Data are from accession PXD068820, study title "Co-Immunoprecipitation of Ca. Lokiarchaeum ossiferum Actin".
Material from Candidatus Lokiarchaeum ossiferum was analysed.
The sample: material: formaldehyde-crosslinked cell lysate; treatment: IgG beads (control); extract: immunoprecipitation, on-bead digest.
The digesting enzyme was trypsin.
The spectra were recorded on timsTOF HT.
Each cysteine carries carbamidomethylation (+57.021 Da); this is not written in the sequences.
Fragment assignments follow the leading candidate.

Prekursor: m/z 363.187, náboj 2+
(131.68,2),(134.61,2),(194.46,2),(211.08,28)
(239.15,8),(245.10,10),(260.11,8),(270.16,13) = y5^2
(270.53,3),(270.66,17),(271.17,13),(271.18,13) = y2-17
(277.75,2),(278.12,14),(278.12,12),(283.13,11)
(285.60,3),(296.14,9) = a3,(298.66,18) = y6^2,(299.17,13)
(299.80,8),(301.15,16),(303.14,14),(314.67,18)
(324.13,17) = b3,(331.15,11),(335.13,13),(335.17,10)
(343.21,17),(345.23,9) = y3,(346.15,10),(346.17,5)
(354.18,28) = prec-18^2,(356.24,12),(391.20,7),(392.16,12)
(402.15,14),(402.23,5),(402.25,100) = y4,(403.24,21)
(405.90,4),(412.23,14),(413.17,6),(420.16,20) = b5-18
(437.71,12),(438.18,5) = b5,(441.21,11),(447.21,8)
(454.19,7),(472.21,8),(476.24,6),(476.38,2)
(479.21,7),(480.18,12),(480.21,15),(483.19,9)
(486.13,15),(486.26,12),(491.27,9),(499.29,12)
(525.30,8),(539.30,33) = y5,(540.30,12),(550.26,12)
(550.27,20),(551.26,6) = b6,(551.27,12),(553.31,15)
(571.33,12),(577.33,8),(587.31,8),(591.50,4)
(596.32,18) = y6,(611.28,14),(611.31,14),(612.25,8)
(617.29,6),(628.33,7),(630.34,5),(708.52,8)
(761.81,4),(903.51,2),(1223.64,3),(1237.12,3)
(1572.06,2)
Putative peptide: EGHGGLR [99%]
Formula: C29H48N12O10 | Theoretical neutral mass: 724.3616 Da | Matched intensity: 29% | Bonds covered: 6 of 6 | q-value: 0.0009 | Organism: Candidatus Lokiarchaeum | Observed mass: 724.359 Da | Termini: one end was not made by the enzyme